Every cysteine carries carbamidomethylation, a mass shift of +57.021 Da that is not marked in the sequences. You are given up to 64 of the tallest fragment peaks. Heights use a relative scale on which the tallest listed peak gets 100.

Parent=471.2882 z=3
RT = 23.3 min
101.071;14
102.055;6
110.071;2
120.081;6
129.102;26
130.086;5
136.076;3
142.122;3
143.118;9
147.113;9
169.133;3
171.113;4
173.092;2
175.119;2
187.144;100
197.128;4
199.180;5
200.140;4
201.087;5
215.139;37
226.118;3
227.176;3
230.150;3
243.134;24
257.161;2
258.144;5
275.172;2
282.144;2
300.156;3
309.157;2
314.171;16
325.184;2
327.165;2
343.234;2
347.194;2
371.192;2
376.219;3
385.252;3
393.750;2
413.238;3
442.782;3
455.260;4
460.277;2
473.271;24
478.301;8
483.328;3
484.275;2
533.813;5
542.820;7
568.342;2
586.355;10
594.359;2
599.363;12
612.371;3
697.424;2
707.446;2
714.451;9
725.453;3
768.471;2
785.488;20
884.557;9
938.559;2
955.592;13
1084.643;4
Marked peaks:
  147.11 y1
  275.17 y2
  376.22 y3
  473.27 y4
  586.36 y5
  714.45 y6
  785.49 y7
  884.56 y8
  442.78 y8++
  955.59 y9
  478.30 y9++
  1084.64 y10
  542.82 y10++
  599.36 y11++
  215.14 b2
  129.10 y1-H2O
  130.09 y1-NH3
  257.16 y2-H2O
  258.14 y2-NH3
  455.26 y4-H2O
  568.34 y5-H2O
  697.42 y6-NH3
  938.56 y9-NH3
  533.81 y10-H2O++
  197.13 b2-H2O
  187.14 a2
  143.12 int. AV-CO
  171.11 int. AV
  173.09 int. EA-CO
  199.18 int. LL-CO
  200.14 int. AK
  201.09 int. EA
  227.18 int. LL
  243.13 int. LE
  282.14 int. EAV-H2O
  300.16 int. EAV
  309.16 int. PTQ-H2O
  314.17 int. LEA
  327.17 int. PTQ
  371.19 int. EAVA
  413.24 int. LEAV
  101.07 imm. Q
  102.06 imm. E
ID: TLLEAVAKLPTQK (prob. 99%)
Modified residues: none; Molecular formula: C64H114N16O19; Calculated monoisotopic mass: 1410.8446 Da; Error: -1.3 ppm; Intensity explained: 89%; Bond coverage: 11 of 12; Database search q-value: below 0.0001; Precursor neutral mass: 1410.843 Da

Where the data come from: Peptides were produced with trypsin as the protease. Acquired on Orbitrap Exploris 480.